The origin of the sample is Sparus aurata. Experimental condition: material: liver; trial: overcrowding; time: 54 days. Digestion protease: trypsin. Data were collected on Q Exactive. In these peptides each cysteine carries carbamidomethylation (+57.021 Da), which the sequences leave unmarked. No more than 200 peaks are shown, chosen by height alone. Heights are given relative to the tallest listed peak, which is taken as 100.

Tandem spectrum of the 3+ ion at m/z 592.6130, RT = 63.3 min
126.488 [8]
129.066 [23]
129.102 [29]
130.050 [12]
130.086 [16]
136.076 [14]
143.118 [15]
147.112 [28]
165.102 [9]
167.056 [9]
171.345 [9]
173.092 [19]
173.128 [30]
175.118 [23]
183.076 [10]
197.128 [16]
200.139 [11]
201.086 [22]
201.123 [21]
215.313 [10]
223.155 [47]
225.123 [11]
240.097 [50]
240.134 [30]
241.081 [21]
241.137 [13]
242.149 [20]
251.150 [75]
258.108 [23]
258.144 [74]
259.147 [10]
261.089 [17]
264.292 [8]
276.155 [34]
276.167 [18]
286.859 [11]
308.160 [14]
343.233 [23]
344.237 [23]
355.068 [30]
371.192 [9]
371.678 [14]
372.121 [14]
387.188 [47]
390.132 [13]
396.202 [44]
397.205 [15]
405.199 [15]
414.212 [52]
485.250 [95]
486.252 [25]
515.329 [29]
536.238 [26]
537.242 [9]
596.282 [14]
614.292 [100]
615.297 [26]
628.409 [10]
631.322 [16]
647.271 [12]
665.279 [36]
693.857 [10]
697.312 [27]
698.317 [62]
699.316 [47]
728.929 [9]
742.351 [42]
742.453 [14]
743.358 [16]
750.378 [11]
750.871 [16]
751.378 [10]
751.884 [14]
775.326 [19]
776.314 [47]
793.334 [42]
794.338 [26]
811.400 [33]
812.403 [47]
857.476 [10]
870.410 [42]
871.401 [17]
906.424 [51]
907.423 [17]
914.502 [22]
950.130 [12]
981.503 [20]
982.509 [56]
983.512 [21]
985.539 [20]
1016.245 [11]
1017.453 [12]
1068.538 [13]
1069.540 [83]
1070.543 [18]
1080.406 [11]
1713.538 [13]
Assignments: 147.112 -> y1 | 276.155 -> y2 | 405.199 -> y3 | 536.238 -> y4 | 665.279 -> y5 | 793.334 -> y6 | 906.424 -> y7 | 251.150 -> b2 | 414.212 -> b3 | 485.250 -> b4 | 614.292 -> b5 | 742.351 -> b6 | 371.678 -> b6^2 | 870.410 -> b7 | 129.102 -> y1-18 | 130.086 -> y1-17 | 258.144 -> y2-18 | 387.188 -> y3-18 | 647.271 -> y5-18 | 775.326 -> y6-18 | 776.314 -> y6-17 | 1017.453 -> y8-17 | 396.202 -> b3-18 | 596.282 -> b5-18 | 223.155 -> a2 | 173.092 -> int AE-28 | 183.076 -> int AE-18 | 201.086 -> int AE | 240.097 -> int EQ-18 | 242.149 -> int QL | 258.108 -> int EQ | 261.089 -> int EM | 371.192 -> int LQE | 372.121 -> int EME-18 | 390.132 -> int EME | 136.076 -> imm Y | 259.147 -> y2-18+i | 397.205 -> b3-18+i | 486.252 -> b4+i | 537.242 -> y4+i | 615.297 -> b5+i | 743.358 -> b6+i | 794.338 -> y6+i | 907.423 -> y7+i
What it could be:
#1 HLYAEQQLQEMEEK | secure
Modifications: none
Molecular formula: C76H118N20O27S
Monoisotopic mass: 1774.8196 Da
Precursor mass error: -1.4 ppm
Protein match: Myosin-9 (MYH9, A0A671YF00)
Protein positions: 878-891
Observed mass: 1774.817 Da
Residues whose order the peaks leave open: H1-L2